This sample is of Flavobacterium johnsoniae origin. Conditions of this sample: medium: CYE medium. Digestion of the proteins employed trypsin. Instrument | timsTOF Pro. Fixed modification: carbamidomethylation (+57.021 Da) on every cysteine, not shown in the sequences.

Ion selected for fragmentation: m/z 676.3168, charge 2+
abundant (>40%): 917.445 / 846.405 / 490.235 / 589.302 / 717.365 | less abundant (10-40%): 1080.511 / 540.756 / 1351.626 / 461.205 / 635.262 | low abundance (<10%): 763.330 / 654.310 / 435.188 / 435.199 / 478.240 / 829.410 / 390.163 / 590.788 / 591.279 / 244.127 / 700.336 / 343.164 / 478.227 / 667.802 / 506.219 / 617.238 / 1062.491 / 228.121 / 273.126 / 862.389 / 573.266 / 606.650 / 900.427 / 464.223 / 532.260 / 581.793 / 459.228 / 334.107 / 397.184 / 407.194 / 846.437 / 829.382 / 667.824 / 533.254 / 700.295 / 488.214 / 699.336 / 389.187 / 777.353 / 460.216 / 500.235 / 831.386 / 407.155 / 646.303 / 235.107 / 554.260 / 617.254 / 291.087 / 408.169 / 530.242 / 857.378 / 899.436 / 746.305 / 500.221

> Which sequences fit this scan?
#1 GDVYAEQVNNSR (confident)

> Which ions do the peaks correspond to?
m/z 235.107: internal YA
m/z 244.127: a3
m/z 407.194: a4
m/z 435.188: b4
m/z 459.228: y8++
m/z 478.227: a5
m/z 488.214: b5-H2O
m/z 490.235: y4
m/z 506.219: b5
m/z 540.756: y9++
m/z 589.302: y5
m/z 617.254: b6-H2O
m/z 635.262: b6
m/z 667.802: p-NH3++
m/z 700.336: y6-NH3
m/z 717.365: y6
m/z 746.305: b7-NH3
m/z 763.330: b7
m/z 829.382: y7-NH3
m/z 846.405: y7
m/z 862.389: b8
m/z 899.436: y8-H2O
m/z 900.427: y8-NH3
m/z 917.445: y8
m/z 1062.491: y9-H2O
m/z 1080.511: y9
m/z 1351.626: p

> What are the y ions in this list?
y4, y5, y6, y7, y8 and y9.